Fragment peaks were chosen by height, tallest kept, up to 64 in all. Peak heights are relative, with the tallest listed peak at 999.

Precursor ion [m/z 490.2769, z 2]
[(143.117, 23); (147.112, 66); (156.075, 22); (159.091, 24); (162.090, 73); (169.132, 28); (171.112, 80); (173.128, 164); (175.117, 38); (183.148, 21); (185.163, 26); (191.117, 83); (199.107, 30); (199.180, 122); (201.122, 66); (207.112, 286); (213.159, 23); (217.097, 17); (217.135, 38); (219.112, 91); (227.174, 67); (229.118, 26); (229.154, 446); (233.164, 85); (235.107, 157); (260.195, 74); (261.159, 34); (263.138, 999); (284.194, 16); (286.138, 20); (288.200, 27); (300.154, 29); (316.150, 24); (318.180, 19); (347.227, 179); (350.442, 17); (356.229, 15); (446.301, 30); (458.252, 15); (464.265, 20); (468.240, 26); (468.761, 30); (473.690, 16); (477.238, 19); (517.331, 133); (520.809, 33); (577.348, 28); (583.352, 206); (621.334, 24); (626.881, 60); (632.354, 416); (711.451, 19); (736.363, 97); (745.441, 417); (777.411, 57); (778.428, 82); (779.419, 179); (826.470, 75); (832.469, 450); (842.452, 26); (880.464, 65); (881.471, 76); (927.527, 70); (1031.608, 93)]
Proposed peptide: FSLDAVSLK
Posterior probability: 0.99
Close rivals: none
Modified residues: none; Chemical formula: C45H74N10O14; Share of listed intensity explained: 36%; Taxon: Homo sapiens; Order taken from the database: none
Identified fragments: 147.11 is y1 | 207.11 is a2 | 217.10 is b2-H2O | 235.11 is b2 | 260.20 is y2 | 286.14 is internal DAV | 300.15 is internal LDA | 316.15 is internal SLD | 347.23 is y3 | 446.30 is y4 | 517.33 is y5 | 632.35 is y6 | 745.44 is y7 | 832.47 is y8

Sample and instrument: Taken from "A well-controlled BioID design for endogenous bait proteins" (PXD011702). The biological source of the sample is Homo sapiens. Proteolysis was carried out with trypsin. Spectrometer: Q Exactive. The software merged each recognised isotope cluster into one peak at charge 1.